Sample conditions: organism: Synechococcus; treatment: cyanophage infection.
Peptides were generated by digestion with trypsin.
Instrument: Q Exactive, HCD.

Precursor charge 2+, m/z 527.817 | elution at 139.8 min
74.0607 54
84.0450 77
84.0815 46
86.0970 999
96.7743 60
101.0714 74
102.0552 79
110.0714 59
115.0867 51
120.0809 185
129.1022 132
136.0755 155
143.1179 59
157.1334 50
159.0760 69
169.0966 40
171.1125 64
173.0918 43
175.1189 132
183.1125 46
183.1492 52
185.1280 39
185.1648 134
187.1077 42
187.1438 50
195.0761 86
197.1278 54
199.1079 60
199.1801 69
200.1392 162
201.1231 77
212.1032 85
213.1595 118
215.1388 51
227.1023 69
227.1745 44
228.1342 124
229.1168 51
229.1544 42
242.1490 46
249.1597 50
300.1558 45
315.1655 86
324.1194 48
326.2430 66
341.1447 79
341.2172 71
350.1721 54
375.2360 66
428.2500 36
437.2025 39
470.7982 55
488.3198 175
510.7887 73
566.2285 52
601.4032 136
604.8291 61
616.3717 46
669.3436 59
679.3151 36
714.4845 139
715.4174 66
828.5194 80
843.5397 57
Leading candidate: NPELILTVR (90%) or NPELIITVR (5%)
Leucine and isoleucine cannot be told apart here.
Modifications: none | Calculated mass: 1053.6182 Da | Bond coverage: 7 of 8 | Measured neutral mass: 1053.619 Da | Order not shown by the fragments: T7-V8
Peak assignments, assuming the first:
175.1189  y1
375.2360  y3
488.3198  y4
601.4032  y5
714.4845  y6
470.7982  y8^2
212.1032  b2
341.1447  b3
195.0761  b2-NH3
324.1194  b3-NH3
437.2025  b4-NH3
74.0607  immonium T
84.0450  immonium E-H2O
86.0970  immonium L/I
102.0552  immonium E